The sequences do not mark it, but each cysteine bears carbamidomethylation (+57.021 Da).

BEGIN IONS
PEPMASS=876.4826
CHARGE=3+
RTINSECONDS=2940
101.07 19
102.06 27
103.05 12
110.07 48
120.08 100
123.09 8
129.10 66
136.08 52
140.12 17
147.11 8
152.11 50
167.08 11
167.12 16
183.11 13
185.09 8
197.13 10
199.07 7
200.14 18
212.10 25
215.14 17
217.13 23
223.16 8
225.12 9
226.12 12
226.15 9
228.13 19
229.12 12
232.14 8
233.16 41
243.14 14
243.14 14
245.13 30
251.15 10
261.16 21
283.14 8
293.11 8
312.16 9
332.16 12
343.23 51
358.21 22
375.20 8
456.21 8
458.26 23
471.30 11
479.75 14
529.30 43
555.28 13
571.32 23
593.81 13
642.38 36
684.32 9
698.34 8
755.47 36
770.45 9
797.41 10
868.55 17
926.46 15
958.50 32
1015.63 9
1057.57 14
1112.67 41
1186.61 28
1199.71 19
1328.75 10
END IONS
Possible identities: {"FINKPETGAVELESPFILLADK[Crotonyl]K": 0.90}
Molecular formula: C123H195N27O36
Mass error: +0.1 ppm
Share of listed intensity explained: 69%
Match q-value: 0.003
Precursor neutral mass: 2626.426 Da
Cleavage: one end was not made by the enzyme
Residues whose order the peaks leave open: F1-I2, K4-A9, P15-F16
Annotated peaks:
imm. E	102.06
imm. F	120.08
y1-18	129.10
y1	147.11
int. SP-18	167.08
int. SP	185.09
int. IN-28	200.14
int. EL-28	215.14
int. PF-28	217.13
int. EL-18	225.12
int. KP	226.15
int. IN	228.13
int. VE	229.12
a2	233.16
int. EL	243.14
int. NK	243.14
int. PF	245.13
b2	261.16
int. DK[Crotonyl]	312.16
int. SPF	332.16
y2	343.23
int. PFI	358.21
b3	375.20
int. PETGA	456.21
y3	458.26
int. PFIL	471.30
b9(2+)	479.75
y4	529.30
int. PETGAV	555.28
b11(2+)	593.81
y5	642.38
y6	755.47
y7	868.55
b9	958.50
b10	1057.57
y9	1112.67
b11	1186.61
y10	1199.71
y11	1328.75

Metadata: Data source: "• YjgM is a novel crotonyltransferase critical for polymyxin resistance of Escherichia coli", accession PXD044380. The sample was prepared from Escherichia coli. Sample conditions: material: whole-cell protein; genotype: wild type; extract: crotonyl-lysine peptide enrichment. Digestion of the proteins employed trypsin. The fragmentation method was HCD, and the measurements were made on Q Exactive.